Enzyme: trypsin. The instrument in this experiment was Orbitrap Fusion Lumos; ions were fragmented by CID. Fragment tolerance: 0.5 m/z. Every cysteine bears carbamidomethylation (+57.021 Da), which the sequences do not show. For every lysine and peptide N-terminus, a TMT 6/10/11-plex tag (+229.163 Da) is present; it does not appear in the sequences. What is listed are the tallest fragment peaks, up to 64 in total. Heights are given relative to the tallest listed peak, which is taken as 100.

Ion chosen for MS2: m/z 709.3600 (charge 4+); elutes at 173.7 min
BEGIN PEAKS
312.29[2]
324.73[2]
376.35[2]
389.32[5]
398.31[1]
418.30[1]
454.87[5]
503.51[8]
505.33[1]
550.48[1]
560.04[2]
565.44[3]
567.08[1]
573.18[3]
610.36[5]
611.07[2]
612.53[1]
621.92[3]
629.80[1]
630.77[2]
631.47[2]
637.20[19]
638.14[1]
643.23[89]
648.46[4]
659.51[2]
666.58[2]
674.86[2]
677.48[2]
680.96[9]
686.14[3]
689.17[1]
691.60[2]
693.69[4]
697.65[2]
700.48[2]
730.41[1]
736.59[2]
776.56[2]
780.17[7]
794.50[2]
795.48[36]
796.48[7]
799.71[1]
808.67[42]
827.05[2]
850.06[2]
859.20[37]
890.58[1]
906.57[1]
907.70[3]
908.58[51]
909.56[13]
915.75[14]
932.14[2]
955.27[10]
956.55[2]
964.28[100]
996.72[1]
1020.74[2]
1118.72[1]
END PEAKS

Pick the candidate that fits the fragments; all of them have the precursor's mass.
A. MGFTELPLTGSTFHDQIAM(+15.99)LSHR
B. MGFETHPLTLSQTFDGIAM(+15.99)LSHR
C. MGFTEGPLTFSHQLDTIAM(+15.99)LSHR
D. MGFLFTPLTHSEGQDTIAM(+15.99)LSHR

A.

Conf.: confident, 99%
Fragment matches: y_17++ (964.28) | y_17+++ (643.23) | b_6 (908.58) | y_14++ (808.67) | y_15++ (859.20) | b_5 (795.48) | y_17-H2O+++ (637.20) | y_16++ (915.75) | b_6 iso1 (909.56) | y_17-H2O++ (955.27) | y_18+++ (680.96) | b_7++ (503.51) | b_5 iso1 (796.48) | y_13++ (780.17) | b_4-H2O (648.46) | y_11++ (686.14) | y_15+++ (573.18) | b_3 (565.44) | y_2 (312.29) | b_4 (666.58) | y_12++ (736.59)